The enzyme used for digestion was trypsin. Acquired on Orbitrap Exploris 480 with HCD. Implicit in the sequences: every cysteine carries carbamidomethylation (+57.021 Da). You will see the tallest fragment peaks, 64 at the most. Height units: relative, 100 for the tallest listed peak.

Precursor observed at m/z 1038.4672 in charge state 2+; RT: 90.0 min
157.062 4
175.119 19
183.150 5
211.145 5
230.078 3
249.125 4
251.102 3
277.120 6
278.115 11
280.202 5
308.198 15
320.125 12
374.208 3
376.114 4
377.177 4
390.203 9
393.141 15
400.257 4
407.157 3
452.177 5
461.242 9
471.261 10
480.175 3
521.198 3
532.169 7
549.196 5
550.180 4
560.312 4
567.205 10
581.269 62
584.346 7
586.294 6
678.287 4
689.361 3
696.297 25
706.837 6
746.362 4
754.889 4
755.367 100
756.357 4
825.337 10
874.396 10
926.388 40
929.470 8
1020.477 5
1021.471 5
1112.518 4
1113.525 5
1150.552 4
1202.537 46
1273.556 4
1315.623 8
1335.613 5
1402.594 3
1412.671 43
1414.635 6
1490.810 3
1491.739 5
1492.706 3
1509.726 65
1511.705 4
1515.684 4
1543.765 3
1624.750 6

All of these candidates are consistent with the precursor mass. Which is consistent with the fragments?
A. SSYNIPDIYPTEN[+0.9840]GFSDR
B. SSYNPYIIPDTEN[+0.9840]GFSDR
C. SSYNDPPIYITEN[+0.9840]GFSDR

(C)
Matched ions (b and y): 10 for A, 9 for B and 17 for C.

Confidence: high, 99%
Fragment ions:
m/z 157.062: b2-H2O
m/z 175.119: y1
m/z 183.150: int(PI-CO)
m/z 211.145: int(PI)
m/z 230.078: int(ND)
m/z 251.102: int(SY)
m/z 278.115: int(YN)
m/z 308.198: int(PPI)
m/z 320.125: b3-H2O
m/z 374.208: int(PIY)
m/z 377.177: y3
m/z 393.141: int(YND)
m/z 407.157: int(N[+0.9840]GFS)
m/z 452.177: b4
m/z 471.261: int(PPIY)
m/z 480.175: int(SYND)
m/z 549.196: b5-H2O
m/z 550.180: b5-NH3
m/z 567.205: b5
m/z 581.269: y5
m/z 584.346: int(PPIYI)
m/z 678.287: y6-H2O
m/z 696.297: y6
m/z 706.837: y12 2+
m/z 746.362: y13-H2O 2+
m/z 755.367: y13 2+
m/z 825.337: y7
m/z 874.396: b8
m/z 926.388: y8
m/z 1021.471: y9-H2O
m/z 1150.552: b10
m/z 1202.537: y10
m/z 1315.623: y11
m/z 1412.671: y12
m/z 1492.706: y13-NH3
m/z 1509.726: y13
m/z 1624.750: y14